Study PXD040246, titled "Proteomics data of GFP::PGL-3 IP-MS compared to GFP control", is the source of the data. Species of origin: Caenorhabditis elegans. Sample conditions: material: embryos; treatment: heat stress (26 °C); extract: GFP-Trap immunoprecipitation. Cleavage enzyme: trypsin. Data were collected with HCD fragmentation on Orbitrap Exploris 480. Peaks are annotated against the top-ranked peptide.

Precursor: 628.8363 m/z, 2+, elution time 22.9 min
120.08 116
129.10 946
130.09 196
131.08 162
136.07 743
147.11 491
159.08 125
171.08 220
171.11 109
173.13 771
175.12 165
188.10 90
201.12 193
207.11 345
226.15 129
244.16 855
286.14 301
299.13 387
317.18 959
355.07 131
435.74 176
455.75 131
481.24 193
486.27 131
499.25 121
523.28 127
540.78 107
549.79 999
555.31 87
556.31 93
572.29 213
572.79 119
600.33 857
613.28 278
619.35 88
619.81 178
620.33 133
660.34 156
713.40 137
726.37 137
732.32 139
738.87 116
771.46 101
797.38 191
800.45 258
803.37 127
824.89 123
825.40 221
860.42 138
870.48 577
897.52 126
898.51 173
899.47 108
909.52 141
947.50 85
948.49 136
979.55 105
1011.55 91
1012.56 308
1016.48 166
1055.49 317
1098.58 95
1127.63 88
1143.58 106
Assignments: 129.10 (y1-H2O) | 130.09 (y1-NH3) | 136.07 (imm. Y) | 147.11 (y1) | 171.11 (b2) | 286.14 (b3) | 435.74 (y8++) | 486.27 (y9++) | 523.28 (y5) | 572.29 (y11++) | 660.34 (y6) | 870.48 (y8) | 1143.58 (y11)
Likeliest peptide: LGDTPLHAAAYK [very strong, 99%]
Modifications: none | Formula: C57H89N15O17 | Bonds covered: 7 of 11 | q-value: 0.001 | Protein's organism: Caenorhabditis elegans